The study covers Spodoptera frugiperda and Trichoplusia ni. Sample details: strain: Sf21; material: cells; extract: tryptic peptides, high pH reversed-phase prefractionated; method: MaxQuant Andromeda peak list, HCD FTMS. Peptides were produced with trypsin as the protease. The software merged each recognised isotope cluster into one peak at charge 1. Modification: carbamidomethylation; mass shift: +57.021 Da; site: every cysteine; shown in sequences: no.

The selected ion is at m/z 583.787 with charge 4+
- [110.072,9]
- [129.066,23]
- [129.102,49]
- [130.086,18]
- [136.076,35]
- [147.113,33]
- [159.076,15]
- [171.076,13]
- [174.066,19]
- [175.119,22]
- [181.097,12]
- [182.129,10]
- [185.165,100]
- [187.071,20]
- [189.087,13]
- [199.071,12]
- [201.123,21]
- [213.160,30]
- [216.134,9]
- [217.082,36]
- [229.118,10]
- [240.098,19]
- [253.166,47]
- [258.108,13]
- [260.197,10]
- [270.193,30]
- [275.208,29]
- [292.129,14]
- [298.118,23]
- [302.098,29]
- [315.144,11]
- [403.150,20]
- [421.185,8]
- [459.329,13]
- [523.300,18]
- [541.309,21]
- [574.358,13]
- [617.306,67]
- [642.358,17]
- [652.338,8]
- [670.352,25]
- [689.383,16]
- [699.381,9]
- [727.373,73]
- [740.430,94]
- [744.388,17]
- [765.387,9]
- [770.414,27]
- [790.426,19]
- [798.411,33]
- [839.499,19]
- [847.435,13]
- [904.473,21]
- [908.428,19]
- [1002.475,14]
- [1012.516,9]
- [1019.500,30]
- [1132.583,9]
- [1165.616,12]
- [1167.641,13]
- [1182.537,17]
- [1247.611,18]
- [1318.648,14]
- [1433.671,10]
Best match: IRPSSEGATDADLDNTDDAIKK
Conf.: confident, 99%
Could also be: none close
Theoretical neutral mass: 2331.1190 Da
Share of listed intensity explained: 49%
Bond coverage: 17 of 21
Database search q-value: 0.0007
Measured neutral mass: 2331.119 Da
Peak assignments:
  129.102 y1-H2O
  130.086 y1-NH3
  147.113 y1
  175.119 b3-H2O 2+
  240.098 int EGA-H2O
  253.166 b2-NH3
  258.108 int EGA
  270.193 b2
  275.208 y2
  302.098 int DAD
  459.329 y4
  523.300 b5-H2O
  541.309 b5
  574.358 y5
  642.358 a6
  652.338 b6-H2O
  670.352 b6
  689.383 y6
  699.381 a7
  727.373 b7
  770.414 a8
  790.426 y7
  798.411 b8
  904.473 y8
  1002.475 y9-NH3
  1019.500 y9
  1132.583 y10
  1182.537 b12-H2O
  1247.611 y11
  1318.648 y12
  1433.671 y13